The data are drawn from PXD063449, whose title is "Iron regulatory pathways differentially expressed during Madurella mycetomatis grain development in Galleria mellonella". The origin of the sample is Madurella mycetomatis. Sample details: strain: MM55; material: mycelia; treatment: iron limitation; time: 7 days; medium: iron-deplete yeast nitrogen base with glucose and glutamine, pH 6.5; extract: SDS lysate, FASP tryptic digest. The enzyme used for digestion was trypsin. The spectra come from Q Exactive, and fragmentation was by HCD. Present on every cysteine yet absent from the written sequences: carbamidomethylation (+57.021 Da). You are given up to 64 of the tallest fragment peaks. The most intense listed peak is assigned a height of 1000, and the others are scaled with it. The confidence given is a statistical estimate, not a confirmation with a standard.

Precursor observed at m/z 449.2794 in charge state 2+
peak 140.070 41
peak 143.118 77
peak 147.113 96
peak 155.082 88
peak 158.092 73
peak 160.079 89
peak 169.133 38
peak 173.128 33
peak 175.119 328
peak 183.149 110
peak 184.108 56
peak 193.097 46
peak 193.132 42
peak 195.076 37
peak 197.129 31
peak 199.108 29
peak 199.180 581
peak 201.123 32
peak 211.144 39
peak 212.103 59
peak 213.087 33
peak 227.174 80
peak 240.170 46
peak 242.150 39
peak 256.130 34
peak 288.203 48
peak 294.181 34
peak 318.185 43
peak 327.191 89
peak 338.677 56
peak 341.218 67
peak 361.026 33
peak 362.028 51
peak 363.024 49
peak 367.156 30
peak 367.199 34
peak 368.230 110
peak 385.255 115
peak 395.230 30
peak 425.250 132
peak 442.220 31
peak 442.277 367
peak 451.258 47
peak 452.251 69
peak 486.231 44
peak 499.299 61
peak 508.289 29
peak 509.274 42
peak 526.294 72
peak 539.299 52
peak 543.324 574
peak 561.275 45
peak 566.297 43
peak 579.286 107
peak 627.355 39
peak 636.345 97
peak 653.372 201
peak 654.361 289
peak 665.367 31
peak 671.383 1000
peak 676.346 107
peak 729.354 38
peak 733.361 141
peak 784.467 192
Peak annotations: 175.12 (y1 +R), 288.20 (y2 +I), 385.26 (y3 +P), 442.28 (y4 +G), 543.32 (y5 +T), 671.38 (y6 +Q), 784.47 (y7 +I), 227.17 (b2 +II), 158.09 (y1-NH3), 368.23 (y3-NH3), 425.25 (y4-NH3), 526.29 (y5-NH3), 653.37 (y6-H2O), 654.36 (y6-NH3), 327.19 (y6-H2O++), 199.18 (a2), 155.08 (internal-GP), 183.15 (internal-PI-CO), 211.14 (internal-PI), 242.15 (internal-IQ), 256.13 (internal-TGP)
Sequences that fit: {"IIQTGPIR": 0.99}
Mods: none
Chemical formula: C40H72N12O11
Calculated monoisotopic mass: 896.5444 Da
Bond coverage: 7 of 7
Organism: Madurella mycetomatis